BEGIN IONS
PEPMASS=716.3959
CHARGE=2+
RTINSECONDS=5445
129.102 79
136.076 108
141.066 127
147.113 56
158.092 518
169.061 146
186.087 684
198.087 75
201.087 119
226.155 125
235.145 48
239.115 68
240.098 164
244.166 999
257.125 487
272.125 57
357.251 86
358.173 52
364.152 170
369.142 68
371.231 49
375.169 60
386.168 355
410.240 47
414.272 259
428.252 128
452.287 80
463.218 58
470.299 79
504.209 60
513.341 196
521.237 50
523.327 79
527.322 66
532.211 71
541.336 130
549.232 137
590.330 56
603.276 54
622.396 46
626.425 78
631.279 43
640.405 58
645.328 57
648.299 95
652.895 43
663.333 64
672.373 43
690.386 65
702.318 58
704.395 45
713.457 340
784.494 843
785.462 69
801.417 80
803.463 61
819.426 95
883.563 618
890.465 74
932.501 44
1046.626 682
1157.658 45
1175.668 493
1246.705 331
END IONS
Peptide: NAAEYVASLVGIPK (almost certain, 99%)
Elemental formula: C65H106N16O20; Theoretical neutral mass: 1430.7769 Da; Explained intensity: 81%; Protein match: Polyamine N-acetyltransferase 1 (KIW84_072501, A0A9D4VMG0); Taxon: Pisum sativum; Observed mass: 1430.777 Da; Residues the ladder does not order: N1-A2
Ion assignments: y2 = 244.17; y8 = 784.49; b2 = 186.09; y10 = 1046.63; y9 = 883.56; a2 = 158.09; y11 = 1175.67; b3 = 257.13; b4 = 386.17; y7 = 713.46; y12 = 1246.71; y4 = 414.27; y5 = 513.34; int AEY = 364.15; b3-NH3 = 240.10; b2-NH3 = 169.06; b5 = 549.23; y2-H2O = 226.16; int AE = 201.09; immonium Y = 136.08; b6 = 648.30; y3 = 357.25; y1-H2O = 129.10; y6 = 626.43; b3-H2O = 239.12; b4-NH3 = 369.14; int AEYV = 463.22; int AAE = 272.13; y1 = 147.11; a4 = 358.17; a5 = 521.24; int VASL = 371.23; y11-H2O = 1157.66; b6-NH3 = 631.28

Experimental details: Biological source: Lathyrus oleraceus. Protein digestion was performed with trypsin. The peptides were measured on Orbitrap Eclipse.